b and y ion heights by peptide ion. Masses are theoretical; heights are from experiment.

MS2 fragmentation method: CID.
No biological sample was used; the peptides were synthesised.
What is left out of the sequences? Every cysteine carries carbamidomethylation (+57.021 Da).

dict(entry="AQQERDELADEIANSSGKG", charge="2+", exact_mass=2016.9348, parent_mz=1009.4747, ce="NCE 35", mz=[328.162, 348.188, 435.220, 457.204, 549.263, 578.765, 613.305, 620.300, 643.286, 699.828, 728.332, 733.384, 735.347, 781.376, 792.368, 835.884, 845.898, 857.375, 862.427, 909.927, 970.459, 971.959, 973.956, 977.453, 1041.496, 1048.491, 1156.523, 1161.575, 1285.566, 1290.617, 1398.650, 1405.644, 1469.687, 1561.745, 1583.730, 1670.762, 1757.794, 1814.815], intensity=[10, 40, 90, 20, 120, 20, 60, 270, 60, 20, 260, 170, 20, 80, 10, 40, 80, 260, 509, 80, 270, 130, 40, 170, 330, 140, 999, 130, 490, 150, 549, 40, 370, 30, 230, 90, 60, 60], label=["b3", "y4", "y5", "b4", "y6", "b10(2+)", "b5", "y7", "b11(2+)", "b12(2+)", "b6", "y8", "b13(2+)", "y15(2+)", "b14(2+)", "b15(2+)", "y16(2+)", "b7", "y9", "y17(2+)", "b8", "b18(2+)", "y18(2+)", "y10", "b9", "y11", "b10", "y12", "b11", "y13", "b12", "y14", "b13", "y15", "b14", "b15", "b16", "b17"])

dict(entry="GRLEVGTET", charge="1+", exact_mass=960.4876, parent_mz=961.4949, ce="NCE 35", mz=[327.214, 407.177, 456.257, 506.246, 555.325, 612.346, 635.288, 713.394, 842.437, 904.473], intensity=[30, 20, 270, 20, 70, 50, 20, 90, 999, 20], label=["b3", "y4", "b4", "y5", "b5", "b6", "y6", "b7", "b8", "y8"])

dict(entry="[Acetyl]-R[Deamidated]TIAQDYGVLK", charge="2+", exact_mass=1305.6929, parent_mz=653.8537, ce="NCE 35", mz=[200.103, 260.197, 301.151, 307.169, 359.265, 414.235, 416.287, 447.240, 474.725, 485.272, 503.782, 524.259, 554.306, 579.350, 580.801, 613.330, 694.377, 728.357, 822.436, 891.421, 893.473, 948.442, 1006.557, 1047.510, 1107.604, 1160.595], intensity=[100, 100, 130, 10, 40, 170, 200, 10, 20, 190, 50, 50, 170, 140, 70, 120, 190, 40, 320, 110, 539, 70, 300, 280, 999, 130], label=["b1", "y2", "b2", "b5(2+)", "y3", "b3", "y4", "y8(2+)", "b8(2+)", "b4", "y9(2+)", "b9(2+)", "y10(2+)", "y5", "b10(2+)", "b5", "y6", "b6", "y7", "b7", "y8", "b8", "y9", "b9", "y10", "b10"])

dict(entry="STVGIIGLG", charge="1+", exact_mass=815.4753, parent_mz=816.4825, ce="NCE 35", mz=[359.229, 458.261, 472.313, 529.334, 571.345, 628.403, 741.451], intensity=[49, 173, 25, 49, 296, 284, 999], label=["y4", "b5", "y5", "y6", "b6", "y7", "b8"])

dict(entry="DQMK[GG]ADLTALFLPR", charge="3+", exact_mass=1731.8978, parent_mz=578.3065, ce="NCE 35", mz=[244.093, 266.666, 272.172, 323.208, 358.726, 375.133, 385.256, 409.250, 458.713, 465.792, 509.237, 523.306, 532.324, 544.756, 558.824, 601.298, 617.271, 645.408, 674.832, 679.893, 688.308, 716.445, 731.374, 745.413, 817.493, 916.419, 1017.467, 1088.504, 1201.588], intensity=[80, 20, 140, 50, 40, 60, 390, 70, 60, 30, 170, 10, 999, 330, 130, 689, 50, 539, 410, 40, 40, 140, 270, 220, 80, 40, 40, 50, 10], label=["b2", "y4(2+)", "y2", "y5(2+)", "y6(2+)", "b3", "y3", "y7(2+)", "b7(2+)", "y8(2+)", "b8(2+)", "y9(2+)", "y4", "b9(2+)", "y10(2+)", "b10(2+)", "b4", "y5", "b11(2+)", "y11(2+)", "b5", "y6", "b12(2+)", "y12(2+)", "y7", "b7", "b8", "b9", "b10"])

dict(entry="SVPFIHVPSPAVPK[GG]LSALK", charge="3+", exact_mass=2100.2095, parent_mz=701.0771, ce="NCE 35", mz=[435.774, 485.308, 566.811, 569.353, 616.345, 661.396, 779.459, 780.440, 836.001, 870.541, 909.535, 958.062, 964.525, 969.609, 1132.615, 1231.683, 1321.784], intensity=[839, 240, 120, 200, 200, 120, 80, 40, 80, 999, 80, 759, 40, 80, 80, 160, 80], label=["y7(2+)", "y8(2+)", "b11(2+)", "y10(2+)", "b12(2+)", "y12(2+)", "y14(2+)", "b7", "y15(2+)", "y7", "y16(2+)", "y17(2+)", "b9", "y8", "b11", "b12", "y12"])

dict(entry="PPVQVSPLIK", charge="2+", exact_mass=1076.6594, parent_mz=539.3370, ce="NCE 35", mz=[195.113, 260.197, 294.181, 373.281, 392.750, 422.240, 442.284, 470.334, 490.811, 521.308, 557.366, 608.340, 656.434, 705.393, 784.493, 818.477, 883.561, 931.561, 980.614], intensity=[30, 180, 80, 30, 40, 130, 40, 140, 759, 270, 150, 210, 260, 30, 340, 999, 150, 649, 160], label=["b2", "y2", "b3", "y3", "y7(2+)", "b4", "y8(2+)", "y4", "y9(2+)", "b5", "y5", "b6", "y6", "b7", "y7", "b8", "y8", "b9", "y9"])

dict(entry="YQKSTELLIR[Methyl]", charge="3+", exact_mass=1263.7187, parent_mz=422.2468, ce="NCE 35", mz=[189.135, 208.155, 264.697, 292.129, 302.219, 304.656, 329.218, 369.177, 379.742, 415.303, 425.719, 482.261, 487.306, 507.256, 528.387, 538.803, 551.335, 608.304, 657.429, 737.346, 845.509, 850.430, 963.515], intensity=[110, 100, 210, 260, 839, 40, 20, 370, 20, 999, 20, 200, 909, 20, 549, 20, 150, 40, 60, 240, 20, 130, 10], label=["y1", "y3(2+)", "y4(2+)", "b2", "y2", "b5(2+)", "y5(2+)", "b6(2+)", "y6(2+)", "y3", "b7(2+)", "b8(2+)", "y8(2+)", "b4", "y4", "b9(2+)", "y9(2+)", "b5", "y5", "b6", "y7", "b7", "b8"])

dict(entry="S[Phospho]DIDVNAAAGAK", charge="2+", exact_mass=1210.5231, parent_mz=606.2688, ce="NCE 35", mz=[218.150, 275.171, 283.033, 346.208, 396.117, 417.246, 465.256, 488.283, 511.144, 522.770, 602.326, 610.212, 701.394, 724.255, 795.292, 816.421, 866.329, 929.505, 937.366, 994.388, 1065.425], intensity=[30, 230, 40, 260, 519, 250, 60, 190, 280, 10, 20, 20, 400, 50, 50, 999, 40, 80, 30, 10, 120], label=["y2", "y3", "b2", "y4", "b3", "y5", "y10(2+)", "y6", "b4", "y11(2+)", "y7", "b5", "y8", "b6", "b7", "y9", "b8", "y10", "b9", "b10", "b11"])

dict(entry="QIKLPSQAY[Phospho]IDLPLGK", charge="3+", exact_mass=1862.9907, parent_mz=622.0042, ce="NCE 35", mz=[185.626, 204.134, 242.150, 317.218, 321.695, 334.211, 370.245, 378.237, 398.240, 414.271, 433.758, 483.329, 499.752, 527.355, 535.270, 555.273, 580.382, 599.299, 611.815, 642.382, 667.414, 669.329, 691.342, 725.871, 747.884, 755.466, 795.472, 811.931, 830.939, 859.450, 866.509, 868.473, 998.496, 1069.533], intensity=[20, 50, 40, 50, 20, 30, 20, 160, 50, 769, 100, 30, 140, 999, 639, 330, 50, 270, 170, 989, 60, 240, 709, 230, 220, 909, 160, 809, 20, 140, 50, 80, 629, 260], label=["b3(2+)", "y2", "b2", "y3", "y6(2+)", "b6(2+)", "b3", "y7(2+)", "b7(2+)", "y4", "b8(2+)", "b4", "y8(2+)", "y5", "y9(2+)", "b9(2+)", "b5", "y10(2+)", "b10(2+)", "y6", "b6", "b11(2+)", "y12(2+)", "b12(2+)", "y13(2+)", "y7", "b7", "y14(2+)", "b14(2+)", "b15(2+)", "b8", "y15(2+)", "y8", "y9"])

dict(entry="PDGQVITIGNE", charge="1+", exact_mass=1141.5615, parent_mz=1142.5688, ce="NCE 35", mz=[398.167, 432.209, 497.235, 533.257, 610.320, 646.341, 711.367, 745.409, 824.451, 881.473, 930.489, 995.516, 1045.516], intensity=[194, 14, 278, 55, 930, 111, 402, 42, 999, 166, 97, 402, 14], label=["b4", "y4", "b5", "y5", "b6", "y6", "b7", "y7", "b8", "b9", "y9", "b10", "y10"])